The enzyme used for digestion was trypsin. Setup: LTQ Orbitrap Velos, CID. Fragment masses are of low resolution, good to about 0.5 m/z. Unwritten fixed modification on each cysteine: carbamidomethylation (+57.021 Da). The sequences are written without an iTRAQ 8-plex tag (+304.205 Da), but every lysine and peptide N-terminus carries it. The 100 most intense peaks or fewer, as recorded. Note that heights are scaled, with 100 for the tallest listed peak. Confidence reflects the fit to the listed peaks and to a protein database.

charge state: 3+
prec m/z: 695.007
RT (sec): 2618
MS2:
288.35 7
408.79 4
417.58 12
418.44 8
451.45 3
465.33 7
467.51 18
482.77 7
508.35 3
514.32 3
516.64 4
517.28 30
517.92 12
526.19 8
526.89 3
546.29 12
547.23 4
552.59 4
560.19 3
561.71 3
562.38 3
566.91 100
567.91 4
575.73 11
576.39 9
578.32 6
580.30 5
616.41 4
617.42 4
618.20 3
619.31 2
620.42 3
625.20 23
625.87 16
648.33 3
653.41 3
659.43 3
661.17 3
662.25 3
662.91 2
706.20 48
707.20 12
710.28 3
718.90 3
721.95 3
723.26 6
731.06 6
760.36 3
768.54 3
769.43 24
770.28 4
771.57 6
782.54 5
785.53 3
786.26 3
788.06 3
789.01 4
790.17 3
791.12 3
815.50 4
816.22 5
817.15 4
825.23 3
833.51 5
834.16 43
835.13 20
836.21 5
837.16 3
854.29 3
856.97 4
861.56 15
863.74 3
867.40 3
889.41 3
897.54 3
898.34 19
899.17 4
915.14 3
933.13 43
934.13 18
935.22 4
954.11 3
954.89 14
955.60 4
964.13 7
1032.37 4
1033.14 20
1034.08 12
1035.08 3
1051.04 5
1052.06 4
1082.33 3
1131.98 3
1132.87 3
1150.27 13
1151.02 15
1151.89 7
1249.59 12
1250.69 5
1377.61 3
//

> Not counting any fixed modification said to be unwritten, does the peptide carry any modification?
No, none to report.

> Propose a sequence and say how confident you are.
CLQEESVVQCEELR
Confidence: 99%

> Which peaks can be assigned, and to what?
546.29 y4, 834.16 y6 +QC, 417.58 y6(2+), 933.13 y7 +V, 467.51 y7(2+), 1032.37 y8 +V, 516.64 y8(2+), 578.32 b2 +CL, 1150.27 b7, 575.73 b7(2+), 1249.59 b8 +V, 769.43 b10(2+) +QC, 898.34 b12(2+) +EE, 954.89 b13(2+) +L, 816.22 y6-18, 566.91 b7-18(2+), 625.20 b8(2+) or y10(2+), 706.20 y5 or b3, 547.23 y4+i, 835.13 y6+i, 934.13 y7+i, 1250.69 b8+i

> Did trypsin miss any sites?
Missed sites: 0.